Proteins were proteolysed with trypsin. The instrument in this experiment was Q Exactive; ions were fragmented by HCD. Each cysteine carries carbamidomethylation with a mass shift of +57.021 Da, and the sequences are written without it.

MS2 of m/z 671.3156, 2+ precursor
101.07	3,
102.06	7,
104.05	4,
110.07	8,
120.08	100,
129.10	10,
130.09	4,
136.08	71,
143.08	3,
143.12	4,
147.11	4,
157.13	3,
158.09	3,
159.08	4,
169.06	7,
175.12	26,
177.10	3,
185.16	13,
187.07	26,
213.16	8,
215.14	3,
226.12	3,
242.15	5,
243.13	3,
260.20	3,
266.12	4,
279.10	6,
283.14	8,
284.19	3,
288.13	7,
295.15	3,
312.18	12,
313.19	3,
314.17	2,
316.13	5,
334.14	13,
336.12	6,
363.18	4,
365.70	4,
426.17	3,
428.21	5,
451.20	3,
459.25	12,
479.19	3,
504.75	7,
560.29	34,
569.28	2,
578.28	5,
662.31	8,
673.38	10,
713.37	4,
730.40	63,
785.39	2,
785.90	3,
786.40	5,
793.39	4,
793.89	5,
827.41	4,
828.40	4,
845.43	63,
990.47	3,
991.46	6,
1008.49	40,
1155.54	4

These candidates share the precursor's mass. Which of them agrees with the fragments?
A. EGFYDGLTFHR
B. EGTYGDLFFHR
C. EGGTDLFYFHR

Choice A (EGFYDGLTFHR).

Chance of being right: 99%
Peak labels: 102.06 -> a1, 110.07 -> immonium H, 120.08 -> immonium F, 136.08 -> immonium Y, 158.09 -> y1-NH3, 159.08 -> a2, 169.06 -> b2-H2O, 175.12 -> y1, 187.07 -> b2, 215.14 -> int(LT), 279.10 -> int(YD), 295.15 -> y2-NH3, 312.18 -> y2, 316.13 -> b3-H2O, 334.14 -> b3, 336.12 -> int(YDG), 365.70 -> y6^2+, 426.17 -> int(FYD), 459.25 -> y3, 479.19 -> b4-H2O, 504.75 -> y8^2+, 560.29 -> y4, 578.28 -> y9^2+, 662.31 -> precursor-H2O^2+, 673.38 -> y5, 713.37 -> y6-NH3, 730.40 -> y6, 827.41 -> y7-H2O, 828.40 -> y7-NH3, 845.43 -> y7, 990.47 -> y8-H2O, 991.46 -> y8-NH3, 1008.49 -> y8